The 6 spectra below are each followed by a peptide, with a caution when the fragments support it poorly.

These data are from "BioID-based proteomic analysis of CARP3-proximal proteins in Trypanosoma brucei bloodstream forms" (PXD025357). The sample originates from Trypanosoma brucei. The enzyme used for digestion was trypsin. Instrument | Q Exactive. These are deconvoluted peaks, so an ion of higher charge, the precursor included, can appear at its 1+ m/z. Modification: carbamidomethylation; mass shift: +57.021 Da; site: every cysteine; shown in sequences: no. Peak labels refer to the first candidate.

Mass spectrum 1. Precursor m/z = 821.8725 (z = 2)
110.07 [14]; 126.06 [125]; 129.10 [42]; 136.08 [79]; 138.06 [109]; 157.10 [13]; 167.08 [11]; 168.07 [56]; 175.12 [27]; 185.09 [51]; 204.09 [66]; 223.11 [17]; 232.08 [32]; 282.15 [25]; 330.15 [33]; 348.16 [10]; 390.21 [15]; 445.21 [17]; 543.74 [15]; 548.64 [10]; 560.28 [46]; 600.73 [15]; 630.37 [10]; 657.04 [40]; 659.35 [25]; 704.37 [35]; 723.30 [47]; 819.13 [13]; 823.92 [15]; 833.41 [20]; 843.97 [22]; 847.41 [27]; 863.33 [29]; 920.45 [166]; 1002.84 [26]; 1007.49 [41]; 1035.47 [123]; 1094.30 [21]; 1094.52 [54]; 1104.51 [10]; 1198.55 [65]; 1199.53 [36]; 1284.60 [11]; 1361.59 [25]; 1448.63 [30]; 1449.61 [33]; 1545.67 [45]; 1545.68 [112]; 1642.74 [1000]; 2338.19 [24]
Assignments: {"175.12": "y1", "390.21": "y4", "704.37": "y7", "833.41": "y8", "920.45": "y9", "1035.47": "y10", "1198.55": "y11", "1361.59": "y12", "1448.63": "y13", "1545.68": "y14", "282.15": "b3", "445.21": "b4", "723.30": "b6", "1642.74": "parent", "330.15": "int. PSY-H2O", "348.16": "int. PSY", "136.08": "imm. Y"}
Best match: PPSYYDSESNIAGSR
How sure: 0.99

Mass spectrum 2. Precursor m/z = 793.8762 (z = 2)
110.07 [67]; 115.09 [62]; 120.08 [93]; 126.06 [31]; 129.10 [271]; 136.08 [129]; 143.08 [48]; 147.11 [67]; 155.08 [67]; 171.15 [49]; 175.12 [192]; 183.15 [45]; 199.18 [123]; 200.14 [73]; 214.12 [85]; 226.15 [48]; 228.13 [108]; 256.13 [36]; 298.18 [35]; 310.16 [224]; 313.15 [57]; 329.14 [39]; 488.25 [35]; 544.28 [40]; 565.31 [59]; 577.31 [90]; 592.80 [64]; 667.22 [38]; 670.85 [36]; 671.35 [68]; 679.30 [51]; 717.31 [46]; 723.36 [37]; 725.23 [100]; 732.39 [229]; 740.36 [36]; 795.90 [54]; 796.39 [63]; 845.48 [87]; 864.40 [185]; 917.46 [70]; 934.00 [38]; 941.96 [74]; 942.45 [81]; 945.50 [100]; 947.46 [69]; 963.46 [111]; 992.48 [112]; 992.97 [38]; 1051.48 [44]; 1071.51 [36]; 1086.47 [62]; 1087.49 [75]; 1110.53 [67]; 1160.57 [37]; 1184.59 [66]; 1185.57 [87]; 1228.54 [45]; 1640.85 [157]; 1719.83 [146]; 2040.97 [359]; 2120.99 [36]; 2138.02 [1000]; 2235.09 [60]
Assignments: {"175.12": "y1", "740.36": "y6", "942.45": "y8", "1086.47": "y10", "1185.57": "y11", "155.08": "b2", "313.15": "b4", "214.12": "a3", "120.08": "imm. F"}
Best match: GPSASVGSSDSFFPSR with an M+2 precursor
How sure: 0.40
Competing matches: none of these 0.60

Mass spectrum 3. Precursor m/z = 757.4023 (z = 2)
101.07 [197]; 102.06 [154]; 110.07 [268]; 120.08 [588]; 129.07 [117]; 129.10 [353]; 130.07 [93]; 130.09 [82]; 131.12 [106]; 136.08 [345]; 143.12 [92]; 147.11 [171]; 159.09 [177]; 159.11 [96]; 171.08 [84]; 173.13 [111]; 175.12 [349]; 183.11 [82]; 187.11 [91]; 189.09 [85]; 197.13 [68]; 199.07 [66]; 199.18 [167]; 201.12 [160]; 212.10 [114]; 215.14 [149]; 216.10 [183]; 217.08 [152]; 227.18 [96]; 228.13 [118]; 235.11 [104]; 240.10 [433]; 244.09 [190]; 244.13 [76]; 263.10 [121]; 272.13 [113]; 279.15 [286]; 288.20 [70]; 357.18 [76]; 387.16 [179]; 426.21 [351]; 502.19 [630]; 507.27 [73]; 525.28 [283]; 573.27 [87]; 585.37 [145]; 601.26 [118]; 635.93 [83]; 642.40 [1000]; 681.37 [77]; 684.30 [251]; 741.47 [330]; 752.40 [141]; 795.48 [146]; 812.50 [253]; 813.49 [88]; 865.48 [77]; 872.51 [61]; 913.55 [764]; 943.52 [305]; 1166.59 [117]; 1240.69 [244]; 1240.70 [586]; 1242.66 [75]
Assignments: none made
Best match: not identified

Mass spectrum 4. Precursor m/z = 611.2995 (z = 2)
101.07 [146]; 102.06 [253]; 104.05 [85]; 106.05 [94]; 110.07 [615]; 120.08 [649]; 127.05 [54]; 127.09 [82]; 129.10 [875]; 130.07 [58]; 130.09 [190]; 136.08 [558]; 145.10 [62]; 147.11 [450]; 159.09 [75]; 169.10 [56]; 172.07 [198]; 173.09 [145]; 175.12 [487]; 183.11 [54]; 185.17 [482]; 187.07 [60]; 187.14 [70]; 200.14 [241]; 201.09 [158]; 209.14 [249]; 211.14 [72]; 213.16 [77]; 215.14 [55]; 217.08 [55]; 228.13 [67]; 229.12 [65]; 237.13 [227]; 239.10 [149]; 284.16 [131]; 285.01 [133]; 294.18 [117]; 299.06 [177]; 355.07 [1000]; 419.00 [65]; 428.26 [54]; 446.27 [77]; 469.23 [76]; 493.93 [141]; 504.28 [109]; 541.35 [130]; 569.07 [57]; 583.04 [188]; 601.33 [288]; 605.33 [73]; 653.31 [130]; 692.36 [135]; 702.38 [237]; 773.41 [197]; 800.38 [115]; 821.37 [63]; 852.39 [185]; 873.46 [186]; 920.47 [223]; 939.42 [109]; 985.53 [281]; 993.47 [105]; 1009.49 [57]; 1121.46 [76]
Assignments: {"175.12": "y1", "504.28": "y4", "601.33": "y5", "702.38": "y6", "773.41": "y7", "172.07": "b3", "102.06": "imm. E", "120.08": "imm. F"}
Best match: GGGEFATPLSER with an M+1 precursor
How sure: 0.99

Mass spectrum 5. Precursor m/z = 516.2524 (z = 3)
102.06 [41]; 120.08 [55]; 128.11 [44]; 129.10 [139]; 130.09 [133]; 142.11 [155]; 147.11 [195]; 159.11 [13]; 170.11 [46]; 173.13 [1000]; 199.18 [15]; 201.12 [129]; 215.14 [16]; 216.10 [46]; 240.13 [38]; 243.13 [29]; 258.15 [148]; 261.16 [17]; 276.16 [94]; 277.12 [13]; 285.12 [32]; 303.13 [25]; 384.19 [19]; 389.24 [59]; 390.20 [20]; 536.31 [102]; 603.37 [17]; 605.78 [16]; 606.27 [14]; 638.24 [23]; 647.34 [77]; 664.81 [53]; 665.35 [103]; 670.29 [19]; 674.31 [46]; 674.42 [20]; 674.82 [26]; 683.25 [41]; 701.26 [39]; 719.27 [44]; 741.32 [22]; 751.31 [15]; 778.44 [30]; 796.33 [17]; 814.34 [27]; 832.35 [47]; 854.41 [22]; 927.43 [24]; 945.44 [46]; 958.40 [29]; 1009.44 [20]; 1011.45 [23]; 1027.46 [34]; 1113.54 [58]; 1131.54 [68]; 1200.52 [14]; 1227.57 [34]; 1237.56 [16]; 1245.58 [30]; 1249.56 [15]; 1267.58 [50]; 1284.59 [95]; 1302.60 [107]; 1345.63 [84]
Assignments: none made
Best match: unidentified

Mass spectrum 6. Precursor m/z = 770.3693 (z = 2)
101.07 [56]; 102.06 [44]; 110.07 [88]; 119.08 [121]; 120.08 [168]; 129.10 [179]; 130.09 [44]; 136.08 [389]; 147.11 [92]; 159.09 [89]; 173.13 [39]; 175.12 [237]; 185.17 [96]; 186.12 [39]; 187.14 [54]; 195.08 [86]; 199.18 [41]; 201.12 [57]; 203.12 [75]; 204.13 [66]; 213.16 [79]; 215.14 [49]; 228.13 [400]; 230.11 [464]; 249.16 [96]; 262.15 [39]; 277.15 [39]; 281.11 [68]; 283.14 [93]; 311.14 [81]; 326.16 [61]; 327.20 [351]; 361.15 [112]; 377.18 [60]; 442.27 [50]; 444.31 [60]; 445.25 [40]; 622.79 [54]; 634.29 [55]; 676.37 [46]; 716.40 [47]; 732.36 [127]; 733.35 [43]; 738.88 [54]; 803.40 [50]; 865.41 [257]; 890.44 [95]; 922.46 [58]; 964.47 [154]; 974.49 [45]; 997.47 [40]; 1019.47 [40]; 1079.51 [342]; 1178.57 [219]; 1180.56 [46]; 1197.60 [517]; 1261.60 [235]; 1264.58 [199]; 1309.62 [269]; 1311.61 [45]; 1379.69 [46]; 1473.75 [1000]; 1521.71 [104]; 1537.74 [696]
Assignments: {"175.12": "y1", "865.41": "y7", "964.47": "y8", "1079.51": "y9", "1178.57": "y10", "1309.62": "y11", "230.11": "b2", "361.15": "b3", "101.07": "imm. Q", "102.06": "imm. E"}
Best match: TQMVDVSEMETLR with an M+1 precursor
How sure: 0.90